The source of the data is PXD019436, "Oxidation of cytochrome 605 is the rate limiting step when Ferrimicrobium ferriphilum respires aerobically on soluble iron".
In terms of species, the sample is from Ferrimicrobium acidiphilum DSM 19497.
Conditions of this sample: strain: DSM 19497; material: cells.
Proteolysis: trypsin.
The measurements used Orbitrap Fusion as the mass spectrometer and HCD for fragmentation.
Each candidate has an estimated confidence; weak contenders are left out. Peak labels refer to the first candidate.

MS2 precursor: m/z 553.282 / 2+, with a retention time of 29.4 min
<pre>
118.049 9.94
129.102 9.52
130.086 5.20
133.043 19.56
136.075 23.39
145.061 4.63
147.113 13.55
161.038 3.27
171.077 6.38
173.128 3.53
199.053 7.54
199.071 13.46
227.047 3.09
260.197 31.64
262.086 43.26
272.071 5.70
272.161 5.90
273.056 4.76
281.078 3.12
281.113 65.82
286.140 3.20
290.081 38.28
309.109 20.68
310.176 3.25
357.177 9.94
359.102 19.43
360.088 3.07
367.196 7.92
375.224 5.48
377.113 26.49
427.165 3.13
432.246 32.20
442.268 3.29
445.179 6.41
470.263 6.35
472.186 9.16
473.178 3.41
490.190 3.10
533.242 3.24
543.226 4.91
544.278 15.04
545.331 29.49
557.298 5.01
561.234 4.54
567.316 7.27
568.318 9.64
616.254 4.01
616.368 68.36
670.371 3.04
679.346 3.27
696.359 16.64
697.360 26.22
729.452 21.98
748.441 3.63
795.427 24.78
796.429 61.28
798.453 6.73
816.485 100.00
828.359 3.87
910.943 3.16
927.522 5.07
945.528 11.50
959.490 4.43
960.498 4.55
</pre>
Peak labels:
147.113	y1+ +K
260.197	y2+ +L
375.224	y3+ +D
432.246	y4+ +G
545.331	y5+ +I
616.368	y6+ +A
729.452	y7+ +I
816.485	y8+ +S
945.528	y9+ +E
290.081	b2+ +C(cam)E
377.113	b3+ +S
561.234	b5+ +IA
129.102	y1-H2O+
130.086	y1-NH3+
927.522	y9-H2O+
272.071	b2-H2O+
359.102	b3-H2O+
472.186	b4-H2O+
543.226	b5-H2O+
828.359	b8-H2O+
133.043	a1+
262.086	a2+
533.242	a5+
544.278	p-H2O++
272.161	internal SIA
286.140	internal IGD
357.177	internal AIGD
Call: C(cam)ESIAIGDLK (0.99)
PTMs: carbamidomethylation on C1
Chemical formula: C46H80N12O17S
Explained intensity: 58%
Cleavages seen: 9 of 9
Protein: D-arabitol-phosphate dehydrogenase (FEAC_14390, A0A0D8FX06)
Species: Ferrimicrobium acidiphilum
Observed mass: 1104.549 Da
Order taken from the database: none